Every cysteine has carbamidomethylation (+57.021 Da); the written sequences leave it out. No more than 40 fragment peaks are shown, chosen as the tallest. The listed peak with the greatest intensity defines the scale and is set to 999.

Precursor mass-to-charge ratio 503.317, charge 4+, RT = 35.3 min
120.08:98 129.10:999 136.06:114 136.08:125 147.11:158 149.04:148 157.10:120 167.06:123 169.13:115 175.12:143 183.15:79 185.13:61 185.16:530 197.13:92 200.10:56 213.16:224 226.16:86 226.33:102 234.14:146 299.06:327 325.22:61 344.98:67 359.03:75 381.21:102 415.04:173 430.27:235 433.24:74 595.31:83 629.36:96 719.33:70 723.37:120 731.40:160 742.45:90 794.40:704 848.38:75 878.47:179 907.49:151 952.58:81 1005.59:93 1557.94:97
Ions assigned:
  147.11 y1 +K
  234.14 y2 +S
  430.27 y4 +PV
  629.36 y6 +AQ
  742.45 y7 +L
  952.58 y9 +PI
  1557.94 y15
  226.16 b2 +KP
  325.22 b3 +V
  129.10 y1-H2O
ID: KPVKPPVSPKPILAQPVSK, probability 99%
Modified residues: none
Calculated mass: 2009.2401 Da
Protein match: Caskin-1 (Caskin1, Q8VHK2)
Protein positions: 1221-1239
Species: Rattus norvegicus
Observed mass: 2009.239 Da
Order taken from the database: K1-P2, P5-K10, P11-I12, A14-Q15, P16-V17

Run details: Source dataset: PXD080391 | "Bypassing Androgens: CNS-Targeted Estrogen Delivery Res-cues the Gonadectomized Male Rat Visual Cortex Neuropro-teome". Species: Rattus norvegicus. The study asks how androgen deprivation by orchiectomy changes the visual cortex proteome of male Brown Norway rats. It also tests whether brain-targeted estradiol delivery from DHED prodrug eye drops reverses these changes. The discovery comparison is intact (naive) versus orchiectomized rats, n=5 each; a second set compares orchiectomized rats given DHED or vehicle eye drops for 21 days. Proteins were proteolysed with trypsin. Instrument used: Orbitrap Exploris 480.